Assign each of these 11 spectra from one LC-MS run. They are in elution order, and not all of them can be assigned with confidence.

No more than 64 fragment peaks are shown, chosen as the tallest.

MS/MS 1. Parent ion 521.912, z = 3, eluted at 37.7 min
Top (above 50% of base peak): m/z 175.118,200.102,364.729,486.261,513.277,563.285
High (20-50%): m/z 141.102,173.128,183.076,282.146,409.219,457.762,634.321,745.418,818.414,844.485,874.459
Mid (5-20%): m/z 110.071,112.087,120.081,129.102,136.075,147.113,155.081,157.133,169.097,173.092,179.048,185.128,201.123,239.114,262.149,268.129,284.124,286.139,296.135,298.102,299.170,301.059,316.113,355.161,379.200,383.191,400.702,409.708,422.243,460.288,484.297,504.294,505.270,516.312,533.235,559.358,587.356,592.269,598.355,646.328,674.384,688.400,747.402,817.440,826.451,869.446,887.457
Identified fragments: none made
Best match: not identified
Measured neutral mass: 1562.714 Da
Seems to contain ions of: AQVADVVVSR [z=2] - 175.12: y1 | 200.10: b2 | 262.15: y2 | 299.17: b3 | 460.29: y4 | 559.36: y5 | 674.38: y6 | 745.42: y7 | 844.49: y8

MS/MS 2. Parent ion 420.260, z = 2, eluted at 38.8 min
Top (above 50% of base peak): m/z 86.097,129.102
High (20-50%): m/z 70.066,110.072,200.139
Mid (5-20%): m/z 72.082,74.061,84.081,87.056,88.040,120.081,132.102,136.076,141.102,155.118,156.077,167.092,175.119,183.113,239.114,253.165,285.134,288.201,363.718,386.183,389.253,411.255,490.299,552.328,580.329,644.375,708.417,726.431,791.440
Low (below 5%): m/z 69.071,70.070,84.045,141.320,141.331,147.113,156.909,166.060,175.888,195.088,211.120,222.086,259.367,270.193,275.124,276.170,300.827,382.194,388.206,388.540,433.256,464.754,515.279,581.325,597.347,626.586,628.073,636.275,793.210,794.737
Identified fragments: none made
Best match: none found
Measured neutral mass: 838.505 Da

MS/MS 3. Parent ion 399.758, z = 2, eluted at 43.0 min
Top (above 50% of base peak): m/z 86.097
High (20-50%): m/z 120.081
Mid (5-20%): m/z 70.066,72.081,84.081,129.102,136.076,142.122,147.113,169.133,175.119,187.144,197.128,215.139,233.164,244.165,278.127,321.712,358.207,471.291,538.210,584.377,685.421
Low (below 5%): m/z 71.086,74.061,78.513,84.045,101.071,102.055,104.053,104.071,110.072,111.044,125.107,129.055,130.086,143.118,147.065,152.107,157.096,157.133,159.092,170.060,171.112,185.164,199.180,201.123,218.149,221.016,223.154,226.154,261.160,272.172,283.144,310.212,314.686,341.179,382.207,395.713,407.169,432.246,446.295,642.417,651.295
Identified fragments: 70.07: Imm-P | 74.06: Imm-T | 84.08: Imm-K-NH3 | 86.10: Imm-L/I | 129.10: y1-H2O | 130.09: y1-NH3 | 147.11: y1 | 187.14: a2 | 197.13: b2-H2O | 215.14: b2 | 226.15: y2-H2O | 244.17: y2 | 310.21: b3-H2O | 341.18: y3-NH3 | 358.21: y3 | 471.29: y4 | 584.38: y5 | 685.42: y6
Best match: LTLLNPK (95%)
PTMs: none
Molecular formula: C37H67N9O10
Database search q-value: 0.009
Protein: ATP-citrate synthase (ACLY, P53396)
Measured neutral mass: 797.501 Da
Residues whose order the peaks leave open: none

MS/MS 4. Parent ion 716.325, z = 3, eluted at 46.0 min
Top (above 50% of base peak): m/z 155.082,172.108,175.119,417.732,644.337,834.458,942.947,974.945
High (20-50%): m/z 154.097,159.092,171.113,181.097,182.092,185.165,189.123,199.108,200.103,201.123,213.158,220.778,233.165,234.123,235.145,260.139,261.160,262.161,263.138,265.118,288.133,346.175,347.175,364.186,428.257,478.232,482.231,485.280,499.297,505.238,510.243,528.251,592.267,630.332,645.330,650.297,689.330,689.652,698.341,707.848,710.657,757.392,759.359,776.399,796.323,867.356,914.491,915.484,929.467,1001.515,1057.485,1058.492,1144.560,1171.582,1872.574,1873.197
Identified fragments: none made
Best match: unknown
Measured neutral mass: 2145.953 Da

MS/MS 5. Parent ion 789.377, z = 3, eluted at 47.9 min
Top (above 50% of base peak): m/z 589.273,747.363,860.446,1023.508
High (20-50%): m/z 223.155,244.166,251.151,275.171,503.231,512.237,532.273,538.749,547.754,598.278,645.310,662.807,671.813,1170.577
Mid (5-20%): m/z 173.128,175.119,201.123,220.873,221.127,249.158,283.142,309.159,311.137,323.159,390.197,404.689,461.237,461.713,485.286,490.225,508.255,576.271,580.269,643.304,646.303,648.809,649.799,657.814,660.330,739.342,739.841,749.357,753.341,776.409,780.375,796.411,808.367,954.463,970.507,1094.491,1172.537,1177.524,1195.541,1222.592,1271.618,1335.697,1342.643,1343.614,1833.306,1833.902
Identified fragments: none made
Best match: no confident match
Measured neutral mass: 2365.109 Da

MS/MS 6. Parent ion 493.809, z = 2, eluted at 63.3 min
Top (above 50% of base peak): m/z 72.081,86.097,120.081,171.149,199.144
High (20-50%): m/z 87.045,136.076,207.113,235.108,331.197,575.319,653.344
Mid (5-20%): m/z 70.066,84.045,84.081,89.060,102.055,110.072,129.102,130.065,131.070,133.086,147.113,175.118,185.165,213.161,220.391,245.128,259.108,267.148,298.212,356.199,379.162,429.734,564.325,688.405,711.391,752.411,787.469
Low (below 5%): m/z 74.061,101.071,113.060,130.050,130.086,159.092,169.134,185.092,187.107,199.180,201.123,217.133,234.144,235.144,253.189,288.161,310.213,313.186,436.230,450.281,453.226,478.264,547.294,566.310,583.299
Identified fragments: none made
Best match: unassigned
Measured neutral mass: 985.603 Da

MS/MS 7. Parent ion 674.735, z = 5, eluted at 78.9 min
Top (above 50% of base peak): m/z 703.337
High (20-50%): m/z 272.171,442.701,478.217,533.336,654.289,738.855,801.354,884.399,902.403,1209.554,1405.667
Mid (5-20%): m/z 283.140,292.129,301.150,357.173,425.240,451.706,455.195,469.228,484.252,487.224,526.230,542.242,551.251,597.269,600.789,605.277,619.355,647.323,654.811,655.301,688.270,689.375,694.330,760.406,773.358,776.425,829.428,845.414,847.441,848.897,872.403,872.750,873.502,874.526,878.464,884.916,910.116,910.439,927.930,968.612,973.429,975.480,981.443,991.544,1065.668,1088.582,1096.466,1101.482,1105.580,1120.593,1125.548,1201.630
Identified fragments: 272.17: y2 | 878.46: y7 | 991.54: y8 | 1120.59: y9
Best match: SFQAITLSLDLFYTEDEIYELSYAREPR (40%); or YQEDASDMKDMSKYKPHILLSQENTQIR at M+1 (5%)
The fragments do not clearly separate these candidates.
Measured neutral mass: 3368.639 Da

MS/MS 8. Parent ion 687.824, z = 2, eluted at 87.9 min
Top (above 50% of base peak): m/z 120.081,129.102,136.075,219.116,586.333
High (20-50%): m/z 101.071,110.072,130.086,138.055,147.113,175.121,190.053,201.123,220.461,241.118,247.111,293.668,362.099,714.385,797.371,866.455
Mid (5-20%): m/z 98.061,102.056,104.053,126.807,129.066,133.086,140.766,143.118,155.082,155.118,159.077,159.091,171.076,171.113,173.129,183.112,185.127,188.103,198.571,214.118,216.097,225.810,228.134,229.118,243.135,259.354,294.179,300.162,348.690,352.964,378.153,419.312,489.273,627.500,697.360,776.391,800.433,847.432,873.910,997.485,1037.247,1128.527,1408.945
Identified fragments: none made
Best match: none found
Measured neutral mass: 1373.633 Da

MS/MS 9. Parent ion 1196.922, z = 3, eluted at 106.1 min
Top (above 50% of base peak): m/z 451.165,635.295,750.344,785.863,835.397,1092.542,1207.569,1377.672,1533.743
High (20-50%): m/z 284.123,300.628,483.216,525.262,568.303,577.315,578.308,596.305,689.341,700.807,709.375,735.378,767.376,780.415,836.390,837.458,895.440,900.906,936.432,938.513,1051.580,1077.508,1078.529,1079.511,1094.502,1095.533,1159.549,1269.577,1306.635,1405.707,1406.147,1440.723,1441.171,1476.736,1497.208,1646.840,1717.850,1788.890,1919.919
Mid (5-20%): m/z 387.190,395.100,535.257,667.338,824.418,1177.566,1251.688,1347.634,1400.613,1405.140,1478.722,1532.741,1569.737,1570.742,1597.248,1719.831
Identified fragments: 284.12: internal PGE | 483.22: internal PGEGAA | 525.26: b6 | 535.26: y5 | 568.30: a7 | 596.31: b7 | 689.34: y14^2+ | 709.38: b8 | 735.38: y7 | 767.38: y16^2+ | 780.42: b9 | 895.44: b10 | 1092.54: y11 | 1207.57: y12 | 1269.58: b14 | 1306.64: y13 | 1347.63: y28^2+ | 1377.67: y14 | 1400.61: b15 | 1405.14: y29^2+ | 1476.74: y15 | 1497.21: y31^2+ | 1532.74: y32^2+ | 1533.74: y16 | 1570.74: b17 | 1646.84: y17 | 1717.85: y18 | 1788.89: y19 | 1919.92: y20
Best match: LPGEGAALADACEAMVAVMAALGVAVDGGKDSLSMAAR (90%)
PTMs: none
Molecular formula: C150H254N42O51S4
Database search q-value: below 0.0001
Protein: Phosphoribosylformylglycinamidine synthase (PFAS, O15067)
Measured neutral mass: 3587.744 Da
Residues whose order the peaks leave open: L1-A6, A11-A14, V16-A17, G28-D31, S32-L33, S34-R38

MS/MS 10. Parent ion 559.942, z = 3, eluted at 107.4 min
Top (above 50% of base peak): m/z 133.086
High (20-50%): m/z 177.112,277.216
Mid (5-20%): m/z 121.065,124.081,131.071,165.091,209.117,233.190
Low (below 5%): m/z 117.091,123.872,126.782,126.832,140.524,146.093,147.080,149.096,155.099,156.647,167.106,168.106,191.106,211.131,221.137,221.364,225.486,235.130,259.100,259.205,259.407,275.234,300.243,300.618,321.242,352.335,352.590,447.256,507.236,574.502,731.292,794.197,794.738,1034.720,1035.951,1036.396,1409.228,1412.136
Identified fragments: none made
Best match: unidentified
Measured neutral mass: 1676.804 Da

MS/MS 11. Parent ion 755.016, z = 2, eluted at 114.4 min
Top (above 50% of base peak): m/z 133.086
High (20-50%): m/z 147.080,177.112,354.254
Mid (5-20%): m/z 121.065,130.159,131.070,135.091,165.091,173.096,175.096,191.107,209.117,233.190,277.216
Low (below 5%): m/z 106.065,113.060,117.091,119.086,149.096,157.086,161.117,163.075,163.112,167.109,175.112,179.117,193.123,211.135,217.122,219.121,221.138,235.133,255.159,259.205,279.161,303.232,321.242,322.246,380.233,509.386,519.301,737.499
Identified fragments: none made
Best match: unknown
Measured neutral mass: 1508.017 Da

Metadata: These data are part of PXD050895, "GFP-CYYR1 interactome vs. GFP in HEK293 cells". Organism of origin: Homo sapiens. The sample: strain: HEK293; material: cell lysate; extract: GFP-Trap affinity pull-down. Proteins were proteolysed with trypsin. Instrument: Q Exactive HF-X; fragmentation: HCD.